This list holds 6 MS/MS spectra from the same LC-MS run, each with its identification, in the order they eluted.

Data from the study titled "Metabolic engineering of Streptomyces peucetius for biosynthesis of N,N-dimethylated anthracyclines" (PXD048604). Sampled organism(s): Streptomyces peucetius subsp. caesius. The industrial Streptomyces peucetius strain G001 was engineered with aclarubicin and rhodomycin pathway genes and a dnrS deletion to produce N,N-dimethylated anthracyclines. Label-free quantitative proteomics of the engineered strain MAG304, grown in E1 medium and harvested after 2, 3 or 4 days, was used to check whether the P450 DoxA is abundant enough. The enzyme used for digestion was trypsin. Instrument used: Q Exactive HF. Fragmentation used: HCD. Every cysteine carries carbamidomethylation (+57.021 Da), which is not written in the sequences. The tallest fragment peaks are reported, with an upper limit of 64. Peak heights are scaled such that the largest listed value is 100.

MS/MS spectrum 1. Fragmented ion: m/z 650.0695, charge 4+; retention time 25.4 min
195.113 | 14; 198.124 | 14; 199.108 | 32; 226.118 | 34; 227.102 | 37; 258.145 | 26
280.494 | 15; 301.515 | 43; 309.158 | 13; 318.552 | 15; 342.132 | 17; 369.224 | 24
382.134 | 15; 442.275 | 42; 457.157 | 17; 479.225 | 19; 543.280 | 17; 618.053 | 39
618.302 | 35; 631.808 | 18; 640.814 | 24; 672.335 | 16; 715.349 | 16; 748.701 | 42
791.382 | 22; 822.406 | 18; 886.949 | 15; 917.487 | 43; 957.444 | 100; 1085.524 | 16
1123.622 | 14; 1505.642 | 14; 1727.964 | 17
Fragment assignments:
442.28 → y4
957.44 → y8
479.23 → y8++
1085.52 → y9
543.28 → y9++
715.35 → y12++
822.41 → y14++
791.38 → y21+++
618.05 → y22++++
226.12 → b3
198.12 → a3
342.13 → int. PED
457.16 → int. PEDD
618.30 → y22++++ 13C
Peptide matches: {"AGPEDDVAAKDVKTDKPECEPVAR": "fairly confident, 90%"}
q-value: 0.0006; Measured neutral mass: 2596.249 Da

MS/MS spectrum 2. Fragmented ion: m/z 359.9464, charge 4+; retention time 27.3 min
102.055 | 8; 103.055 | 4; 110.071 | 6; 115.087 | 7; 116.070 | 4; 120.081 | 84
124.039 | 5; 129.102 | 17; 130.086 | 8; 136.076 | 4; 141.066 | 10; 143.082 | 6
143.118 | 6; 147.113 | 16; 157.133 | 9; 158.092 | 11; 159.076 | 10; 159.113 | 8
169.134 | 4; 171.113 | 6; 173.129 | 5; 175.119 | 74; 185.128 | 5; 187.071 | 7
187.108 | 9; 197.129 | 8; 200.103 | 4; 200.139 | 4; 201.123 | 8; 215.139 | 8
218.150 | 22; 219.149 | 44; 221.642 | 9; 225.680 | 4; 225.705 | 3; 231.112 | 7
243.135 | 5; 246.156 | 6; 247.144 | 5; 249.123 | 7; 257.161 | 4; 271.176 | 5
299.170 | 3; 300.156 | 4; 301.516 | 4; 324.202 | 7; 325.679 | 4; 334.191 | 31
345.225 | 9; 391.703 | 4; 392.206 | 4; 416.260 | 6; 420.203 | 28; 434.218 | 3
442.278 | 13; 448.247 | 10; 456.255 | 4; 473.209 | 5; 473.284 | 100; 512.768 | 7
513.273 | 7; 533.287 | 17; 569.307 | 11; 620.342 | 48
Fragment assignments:
175.12 → y1
334.19 → y5++
391.70 → y6++
448.25 → y7++
299.17 → y7+++
512.77 → y8++
569.31 → y9++
171.11 → b2
300.16 → b3
158.09 → y1-NH3
325.68 → y5-NH3++
143.12 → a2
102.06 → immonium E
110.07 → immonium H
513.27 → y8++ 13C
Peptide matches: {"LGELEIDHAQRR": "confident, 99%"}
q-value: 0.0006; Species: Streptomyces peucetius; Measured neutral mass: 1435.756 Da

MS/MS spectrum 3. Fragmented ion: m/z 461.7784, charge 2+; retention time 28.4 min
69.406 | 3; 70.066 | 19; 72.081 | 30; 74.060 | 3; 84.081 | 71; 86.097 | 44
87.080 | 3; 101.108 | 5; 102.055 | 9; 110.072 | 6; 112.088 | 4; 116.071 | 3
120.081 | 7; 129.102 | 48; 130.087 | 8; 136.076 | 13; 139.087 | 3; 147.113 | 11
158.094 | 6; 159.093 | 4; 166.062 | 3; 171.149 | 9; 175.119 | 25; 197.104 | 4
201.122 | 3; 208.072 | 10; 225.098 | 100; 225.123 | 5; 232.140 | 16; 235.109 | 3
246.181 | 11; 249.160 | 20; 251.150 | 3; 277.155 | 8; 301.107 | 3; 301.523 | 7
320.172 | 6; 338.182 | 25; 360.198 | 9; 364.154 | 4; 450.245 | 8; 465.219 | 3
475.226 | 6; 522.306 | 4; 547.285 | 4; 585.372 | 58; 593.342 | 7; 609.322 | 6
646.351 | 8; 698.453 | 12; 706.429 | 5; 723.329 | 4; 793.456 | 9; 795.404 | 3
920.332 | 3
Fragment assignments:
175.12 → y1
585.37 → y5
698.45 → y6
225.10 → b2
338.18 → b3
158.09 → y1-NH3
320.17 → b3-H2O
197.10 → a2
201.12 → int. VT
251.15 → int. HI
70.07 → immonium P
72.08 → immonium V
74.06 → immonium T
86.10 → immonium L/I
110.07 → immonium H
112.09 → immonium R-NH3
Peptide matches: {"SHIPVTIR": "fairly confident, 90%"}
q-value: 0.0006; Species: Streptomyces peucetius; Measured neutral mass: 921.542 Da

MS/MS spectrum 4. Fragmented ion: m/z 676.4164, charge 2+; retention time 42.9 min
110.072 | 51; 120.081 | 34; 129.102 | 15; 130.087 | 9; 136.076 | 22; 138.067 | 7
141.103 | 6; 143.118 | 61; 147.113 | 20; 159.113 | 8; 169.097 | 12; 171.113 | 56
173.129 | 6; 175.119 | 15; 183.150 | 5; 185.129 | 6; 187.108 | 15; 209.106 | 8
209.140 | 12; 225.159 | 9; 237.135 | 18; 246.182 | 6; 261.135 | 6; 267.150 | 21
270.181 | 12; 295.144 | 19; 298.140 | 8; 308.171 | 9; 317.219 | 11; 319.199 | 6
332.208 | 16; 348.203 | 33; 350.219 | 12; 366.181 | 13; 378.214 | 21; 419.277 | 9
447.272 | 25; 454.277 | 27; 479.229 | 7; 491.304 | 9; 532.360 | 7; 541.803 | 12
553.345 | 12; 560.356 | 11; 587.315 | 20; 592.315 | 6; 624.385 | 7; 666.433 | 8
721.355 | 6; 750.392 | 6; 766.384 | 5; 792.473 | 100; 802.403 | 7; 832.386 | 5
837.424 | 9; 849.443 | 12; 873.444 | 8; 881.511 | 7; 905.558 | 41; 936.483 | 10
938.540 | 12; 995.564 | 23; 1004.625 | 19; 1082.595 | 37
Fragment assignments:
175.12 → y1
624.39 → y6
792.47 → y8
905.56 → y9
1004.63 → y10
348.20 → b3
447.27 → b4
560.36 → b5
183.15 → a2
419.28 → a4
532.36 → a5
350.22 → int. LHV
110.07 → immonium H
Peptide matches: {"PLHVLPAPAPALR": "fairly confident, 90%"}
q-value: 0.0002; Species: Streptomyces peucetius; Measured neutral mass: 1350.818 Da
Likely also present: FFALATNPGAQSK (2+), giving y1 147.11, b2 295.14, b3 366.18, y6 587.32, y8 802.40, y9 873.44

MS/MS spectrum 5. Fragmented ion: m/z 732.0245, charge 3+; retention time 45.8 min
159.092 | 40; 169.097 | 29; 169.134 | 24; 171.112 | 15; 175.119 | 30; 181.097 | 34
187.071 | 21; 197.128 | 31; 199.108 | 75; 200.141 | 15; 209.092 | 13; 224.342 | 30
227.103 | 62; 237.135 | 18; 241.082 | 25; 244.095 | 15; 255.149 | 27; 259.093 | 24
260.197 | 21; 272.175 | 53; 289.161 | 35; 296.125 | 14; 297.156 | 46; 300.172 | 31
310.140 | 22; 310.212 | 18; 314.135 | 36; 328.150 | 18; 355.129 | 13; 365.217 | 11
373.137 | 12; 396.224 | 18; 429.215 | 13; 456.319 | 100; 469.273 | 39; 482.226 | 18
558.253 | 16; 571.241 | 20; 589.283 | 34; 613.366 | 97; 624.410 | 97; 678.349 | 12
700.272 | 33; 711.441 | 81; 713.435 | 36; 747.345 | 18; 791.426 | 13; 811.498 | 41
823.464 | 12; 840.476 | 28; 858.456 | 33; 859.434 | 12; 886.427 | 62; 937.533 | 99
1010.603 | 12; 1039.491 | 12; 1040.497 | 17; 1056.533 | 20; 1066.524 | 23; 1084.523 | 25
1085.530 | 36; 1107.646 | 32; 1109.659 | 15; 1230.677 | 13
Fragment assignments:
260.20 → y2
456.32 → y4
624.41 → y6
711.44 → y7
840.48 → y8
937.53 → y9
469.27 → y9++
300.17 → b2
429.22 → b3
558.25 → b4
823.46 → y8-NH3
272.18 → a2
244.10 → int. EGG
296.13 → int. PES-H2O
310.14 → int. EPT-H2O
310.21 → int. PVL
314.14 → int. PES
328.15 → int. EPT
365.22 → int. PAPV
373.14 → int. EGGE
482.23 → int. PESPA
571.24 → int. PTEGGE
159.09 → immonium W
Peptide matches: {"WIEEPTEGGEEPESPAPVLK": "fairly confident, 90%"}
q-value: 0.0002; Species: Streptomyces peucetius; Measured neutral mass: 2193.052 Da

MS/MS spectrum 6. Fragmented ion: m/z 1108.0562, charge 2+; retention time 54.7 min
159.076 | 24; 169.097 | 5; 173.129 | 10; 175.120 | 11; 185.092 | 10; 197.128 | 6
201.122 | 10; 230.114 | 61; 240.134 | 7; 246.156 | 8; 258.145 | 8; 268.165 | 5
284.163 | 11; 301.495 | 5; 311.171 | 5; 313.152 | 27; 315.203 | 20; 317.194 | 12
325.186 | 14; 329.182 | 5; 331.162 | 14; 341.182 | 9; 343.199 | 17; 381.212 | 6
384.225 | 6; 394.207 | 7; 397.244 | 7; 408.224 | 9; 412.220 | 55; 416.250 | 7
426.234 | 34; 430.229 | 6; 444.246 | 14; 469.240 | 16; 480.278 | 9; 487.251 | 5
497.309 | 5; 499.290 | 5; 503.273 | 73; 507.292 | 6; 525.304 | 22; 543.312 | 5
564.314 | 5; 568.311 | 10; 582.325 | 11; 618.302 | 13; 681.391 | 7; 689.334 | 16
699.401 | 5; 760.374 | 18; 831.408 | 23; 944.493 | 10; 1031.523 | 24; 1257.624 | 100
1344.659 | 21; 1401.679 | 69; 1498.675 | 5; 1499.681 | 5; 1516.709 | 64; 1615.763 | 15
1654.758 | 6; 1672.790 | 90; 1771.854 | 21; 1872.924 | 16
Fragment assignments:
175.12 → y1
246.16 → y2
317.19 → y3
503.27 → y4
618.30 → y5
689.33 → y6
760.37 → y7
831.41 → y8
944.49 → y9
1031.52 → y10
1257.62 → y12
1344.66 → y13
1401.68 → y14
1516.71 → y15
1615.76 → y16
1672.79 → y17
1771.85 → y18
1872.92 → y19
159.08 → b2
230.11 → b3
343.20 → b4
444.25 → b5
543.31 → b6
699.40 → b8
1498.68 → y15-H2O
1499.68 → y15-NH3
1654.76 → y17-H2O
325.19 → b4-H2O
426.23 → b5-H2O
525.30 → b6-H2O
582.33 → b7-H2O
681.39 → b8-H2O
315.20 → a4
416.25 → a5
173.13 → int. TV-CO
185.09 → int. SP
201.12 → int. TV
240.13 → int. TVG-H2O
258.15 → int. TVG
Peptide matches: {"TGAITVGVDGSPESLAAADWAAR": "confident, 99%"}
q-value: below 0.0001; Measured neutral mass: 2214.098 Da